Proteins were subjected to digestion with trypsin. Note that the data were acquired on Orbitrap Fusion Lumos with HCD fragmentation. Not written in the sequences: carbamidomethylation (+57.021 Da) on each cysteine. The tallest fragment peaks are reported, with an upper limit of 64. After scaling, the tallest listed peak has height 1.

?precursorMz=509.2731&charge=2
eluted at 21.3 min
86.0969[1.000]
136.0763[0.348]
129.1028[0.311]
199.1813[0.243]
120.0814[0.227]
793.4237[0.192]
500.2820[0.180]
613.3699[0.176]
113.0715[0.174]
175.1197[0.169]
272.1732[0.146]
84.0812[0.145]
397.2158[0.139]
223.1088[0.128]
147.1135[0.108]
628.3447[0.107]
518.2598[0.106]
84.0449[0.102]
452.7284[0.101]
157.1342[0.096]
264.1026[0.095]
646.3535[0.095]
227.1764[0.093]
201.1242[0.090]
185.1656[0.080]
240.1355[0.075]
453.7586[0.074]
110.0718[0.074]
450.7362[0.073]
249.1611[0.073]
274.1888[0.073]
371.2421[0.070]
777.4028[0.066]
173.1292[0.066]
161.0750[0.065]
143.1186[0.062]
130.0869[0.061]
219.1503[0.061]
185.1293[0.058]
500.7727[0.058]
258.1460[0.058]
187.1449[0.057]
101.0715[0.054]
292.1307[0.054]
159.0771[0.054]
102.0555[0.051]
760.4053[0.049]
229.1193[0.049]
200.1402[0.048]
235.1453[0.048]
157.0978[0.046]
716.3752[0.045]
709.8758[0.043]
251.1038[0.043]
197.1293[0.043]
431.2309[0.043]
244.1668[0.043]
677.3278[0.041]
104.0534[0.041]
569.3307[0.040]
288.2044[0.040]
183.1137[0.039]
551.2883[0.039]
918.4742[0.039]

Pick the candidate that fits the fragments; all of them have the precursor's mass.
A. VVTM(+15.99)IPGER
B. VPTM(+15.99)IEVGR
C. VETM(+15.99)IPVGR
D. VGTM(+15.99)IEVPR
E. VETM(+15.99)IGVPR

The answer is D, VGTM(+15.99)IEVPR. Number of matched b and y ions: 2 for A, 3 for B, 3 for C, 10 for D and 5 for E.

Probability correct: 99%
Ion assignments: [(84.0449, "immonium E-H2O"), (86.0969, "immonium L/I"), (102.0555, "immonium E"), (104.0534, "immonium M"), (129.1028, "a2"), (157.0978, "b2"), (175.1197, "y1"), (240.1355, "b3-H2O"), (258.1460, "b3"), (272.1732, "y2"), (371.2421, "y3"), (431.2309, "y7++"), (450.7362, "y8-H2O++"), (500.2820, "y4"), (613.3699, "y5"), (760.4053, "y6"), (918.4742, "y8")]